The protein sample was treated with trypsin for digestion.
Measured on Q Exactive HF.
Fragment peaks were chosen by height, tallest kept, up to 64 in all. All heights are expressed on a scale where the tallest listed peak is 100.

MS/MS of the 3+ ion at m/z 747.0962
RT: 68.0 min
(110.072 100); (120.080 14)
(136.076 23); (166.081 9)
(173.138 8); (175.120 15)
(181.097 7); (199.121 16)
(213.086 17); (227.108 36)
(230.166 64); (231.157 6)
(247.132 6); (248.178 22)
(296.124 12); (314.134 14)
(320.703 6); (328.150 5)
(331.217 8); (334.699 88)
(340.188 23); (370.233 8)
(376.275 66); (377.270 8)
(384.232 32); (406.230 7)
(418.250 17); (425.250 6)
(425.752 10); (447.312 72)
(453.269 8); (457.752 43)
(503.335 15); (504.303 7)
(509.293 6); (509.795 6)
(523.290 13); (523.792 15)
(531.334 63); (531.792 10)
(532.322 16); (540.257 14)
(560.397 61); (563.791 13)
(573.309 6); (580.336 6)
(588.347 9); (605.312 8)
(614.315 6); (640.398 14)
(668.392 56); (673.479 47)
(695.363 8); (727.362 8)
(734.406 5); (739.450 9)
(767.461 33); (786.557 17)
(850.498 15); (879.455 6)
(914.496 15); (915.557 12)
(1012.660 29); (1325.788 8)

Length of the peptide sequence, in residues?
Number of residues: 16.

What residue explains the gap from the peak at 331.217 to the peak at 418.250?
gap=87.033; residue=serine (S); residue mass=87.032

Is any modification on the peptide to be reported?
Yes; a TMT 6/10/11-plex tag on the N-terminus, oxidation on M6 and a TMT 6/10/11-plex tag on K16.

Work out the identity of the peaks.
376.275 is y1+ +K[+229.1629]; 447.312 is y2+ +A; 560.397 is y3+ +L; 673.479 is y4+ +L; 786.557 is y5+ +I; 1012.660 is y7+ +PE; 1325.788 is y10+ +PDT; 331.217 is b1+ +[+229.1629]-T; 418.250 is b2+ +S; 531.334 is b3+ +I; 668.392 is b4+ +H; 334.699 is b4++; 767.461 is b5+ +V; 384.232 is b5++; 914.496 is b6+ +M[+15.9949]; 457.752 is b6++; 563.791 is b8++ +PD; 614.315 is b9++ +T; 727.362 is b11++ +PE; 850.498 is b6-CH4SO+; 605.312 is b9-H2O++; 503.335 is a3+; 640.398 is a4+; 213.086 is internal PD; 296.124 is internal PDT-H2O; 314.134 is internal PDT; 328.150 is internal TPE; 340.188 is internal PEI; 453.269 is internal PEIL; 110.072 is imm(H)

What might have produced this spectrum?
[+229.1629]-TSIHVM[+15.9949]PDTPEILLAK[+229.1629] - 99%

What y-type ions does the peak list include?
y1, y2, y3, y4, y5, y7 and y10.

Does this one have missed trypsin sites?
No site was missed.

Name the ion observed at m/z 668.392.
You are looking at b4+ at m/z 668.392, which corresponds to the first 4 residues (TSIH), charge 1+.